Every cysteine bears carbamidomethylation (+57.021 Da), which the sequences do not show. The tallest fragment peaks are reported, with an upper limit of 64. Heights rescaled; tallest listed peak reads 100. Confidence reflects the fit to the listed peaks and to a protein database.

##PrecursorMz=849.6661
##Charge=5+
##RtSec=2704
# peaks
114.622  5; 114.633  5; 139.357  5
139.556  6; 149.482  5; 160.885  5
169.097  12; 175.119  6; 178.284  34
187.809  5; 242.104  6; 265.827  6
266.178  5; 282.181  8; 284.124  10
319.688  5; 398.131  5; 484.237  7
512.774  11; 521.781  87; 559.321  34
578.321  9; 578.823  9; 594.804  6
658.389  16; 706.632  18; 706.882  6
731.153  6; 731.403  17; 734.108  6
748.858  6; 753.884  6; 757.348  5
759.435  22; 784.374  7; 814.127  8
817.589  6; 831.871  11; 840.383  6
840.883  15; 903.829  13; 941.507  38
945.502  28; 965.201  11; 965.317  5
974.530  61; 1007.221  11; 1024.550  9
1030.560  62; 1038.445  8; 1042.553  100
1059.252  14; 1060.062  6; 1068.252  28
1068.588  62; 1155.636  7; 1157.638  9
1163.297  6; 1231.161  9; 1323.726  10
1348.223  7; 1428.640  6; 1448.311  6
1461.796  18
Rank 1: VQSWKEEEKKPHLQGKPGRPLSPANVPALPGETVTSPVR
Probability: 90%
PTMs: none
Calculated monoisotopic mass: 4243.2866 Da
Share of listed intensity explained: 65%
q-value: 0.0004
Precursor neutral mass: 4243.294 Da
Annotation: 169.097 int PA | 175.119 y1 | 282.181 int PAL | 284.124 int PGE | 484.237 int PGETV | 512.774 y10-H2O^2 | 521.781 y10^2 | 559.321 y5 | 578.321 y11^2 | 578.823 y11^2+i | 658.389 y6 | 753.884 b12^2 | 759.435 y7 | 814.127 y24^3 | 941.507 b25^3 | 945.502 y9 | 974.530 b26^3 | 1024.550 y10-H2O | 1030.560 b28^3 | 1042.553 y10 | 1068.252 b29^3 | 1068.588 b29^3+i | 1155.636 y11 | 1323.726 y13

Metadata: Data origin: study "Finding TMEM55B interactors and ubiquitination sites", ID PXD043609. Species of origin: Homo sapiens. Sample conditions: strain: U2OS; material: cells; genotype: overexpression of TMEM55B-GFP; extract: GFP immunoprecipitation, gel bands. Proteins were proteolysed with trypsin. Mass spectrometer: Orbitrap Fusion Lumos. Fragmentation method: HCD.